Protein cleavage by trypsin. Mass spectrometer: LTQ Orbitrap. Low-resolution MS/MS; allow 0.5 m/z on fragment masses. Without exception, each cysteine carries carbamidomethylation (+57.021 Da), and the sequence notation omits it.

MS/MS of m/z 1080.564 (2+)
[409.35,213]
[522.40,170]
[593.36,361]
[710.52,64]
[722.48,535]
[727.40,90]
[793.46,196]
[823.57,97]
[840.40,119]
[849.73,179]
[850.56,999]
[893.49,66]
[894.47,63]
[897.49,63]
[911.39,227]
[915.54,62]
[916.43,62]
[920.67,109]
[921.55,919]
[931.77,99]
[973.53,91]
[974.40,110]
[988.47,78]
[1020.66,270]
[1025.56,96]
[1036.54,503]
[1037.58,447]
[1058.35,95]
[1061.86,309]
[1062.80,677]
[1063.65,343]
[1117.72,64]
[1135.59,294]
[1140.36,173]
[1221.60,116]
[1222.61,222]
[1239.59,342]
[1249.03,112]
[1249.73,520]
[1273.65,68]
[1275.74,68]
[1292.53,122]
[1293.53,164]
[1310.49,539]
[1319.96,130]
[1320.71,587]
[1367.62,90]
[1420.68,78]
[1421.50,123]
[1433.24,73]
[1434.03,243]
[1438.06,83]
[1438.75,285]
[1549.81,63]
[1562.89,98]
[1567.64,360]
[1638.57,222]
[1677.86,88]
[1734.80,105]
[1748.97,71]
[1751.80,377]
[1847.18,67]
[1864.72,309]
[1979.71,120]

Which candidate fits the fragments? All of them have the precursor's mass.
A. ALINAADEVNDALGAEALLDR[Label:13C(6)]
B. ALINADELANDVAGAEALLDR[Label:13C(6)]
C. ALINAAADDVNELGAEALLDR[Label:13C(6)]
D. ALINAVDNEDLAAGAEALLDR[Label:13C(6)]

Best fit: B
The matched b and y ions number 19 for A, 31 for B, 20 for C and 20 for D.

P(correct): 99%
Peak assignments: y3 = 409.35; y4 = 522.40; y5 = 593.36; y6 = 722.48; y7 = 793.46; y8 = 850.56; y9 = 921.55; y10 = 1020.66; y11 = 1135.59; y12 = 1249.73; y13 = 1320.71; y14 = 1434.03; y15 = 1562.89; y16 = 1677.86; y17 = 1748.97; y19(2+) = 988.47; b7 = 727.40; b8 = 840.40; b9 = 911.39; b10 = 1025.56; b11 = 1140.36; b12 = 1239.59; b13 = 1310.49; b14 = 1367.62; b15 = 1438.75; b16 = 1567.64; b17 = 1638.57; b18 = 1751.80; y11-H2O = 1117.72; b7-NH3 = 710.52; b8-NH3 = 823.57; b9-H2O = 893.49; b12-H2O = 1221.60; b12-NH3 = 1222.61; b13-H2O = 1292.53; b13-NH3 = 1293.53; b15-H2O = 1420.68; b16-H2O = 1549.81; b18-NH3 = 1734.80; b19-H2O = 1847.18